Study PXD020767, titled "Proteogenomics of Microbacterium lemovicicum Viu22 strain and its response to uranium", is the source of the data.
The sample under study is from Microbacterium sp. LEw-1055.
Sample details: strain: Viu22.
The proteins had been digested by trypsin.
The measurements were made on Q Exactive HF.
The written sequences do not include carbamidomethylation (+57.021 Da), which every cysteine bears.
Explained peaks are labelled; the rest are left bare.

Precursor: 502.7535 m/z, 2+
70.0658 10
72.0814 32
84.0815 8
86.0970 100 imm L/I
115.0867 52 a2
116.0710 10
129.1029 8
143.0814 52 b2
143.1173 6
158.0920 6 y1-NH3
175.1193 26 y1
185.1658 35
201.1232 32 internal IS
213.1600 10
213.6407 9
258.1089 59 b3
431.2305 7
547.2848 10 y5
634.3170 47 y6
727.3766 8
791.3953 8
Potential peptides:
  AADISGDLSR, probability 99%
Molecular formula: C40H69N13O17
Theoretical neutral mass: 1003.4934 Da
Mass error: -1.0 ppm
Matched intensity: 72%
Cleavages seen: 5 of 9
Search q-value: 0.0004
Order not shown by the fragments: G6-S9